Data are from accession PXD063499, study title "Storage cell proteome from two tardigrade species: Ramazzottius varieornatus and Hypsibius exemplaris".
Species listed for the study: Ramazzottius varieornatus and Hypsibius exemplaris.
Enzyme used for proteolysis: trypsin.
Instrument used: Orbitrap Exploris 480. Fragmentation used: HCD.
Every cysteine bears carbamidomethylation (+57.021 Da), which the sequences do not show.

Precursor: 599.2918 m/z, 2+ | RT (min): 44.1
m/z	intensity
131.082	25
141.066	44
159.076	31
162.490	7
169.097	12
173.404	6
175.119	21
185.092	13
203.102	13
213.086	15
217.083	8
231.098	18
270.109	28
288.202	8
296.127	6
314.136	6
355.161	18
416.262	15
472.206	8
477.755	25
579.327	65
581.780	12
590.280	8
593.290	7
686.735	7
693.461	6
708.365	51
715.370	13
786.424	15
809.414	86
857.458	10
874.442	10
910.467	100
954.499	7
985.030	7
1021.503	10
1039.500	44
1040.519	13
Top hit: GTETTEYQLR
Estimated probability: 0.99
Lower-ranked matches: none in contention
Mods: none | Elemental formula: C50H80N14O20 | Intensity explained: 76% | From protein: Proteasome subunit beta (BV898_15477, A0A9X6RKR8) | Residues: 208-217 | Species: Hypsibius exemplaris | Residues whose order the peaks leave open: G1-T2
Peaks accounted for:
y1+: 175.12
y2+: 288.20
y3+: 416.26
y4+: 579.33
y5+: 708.37
y6+: 809.41
y7+: 910.47
y8+: 1039.50
b2+: 159.08
y8-H2O+: 1021.50
b2-H2O+: 141.07
b3-H2O+: 270.11
b5-H2O+: 472.21
a2+: 131.08
precursor-H2O++: 590.28
int TT-H2O: 185.09
int TT: 203.10
int TE-H2O: 213.09
int TE: 231.10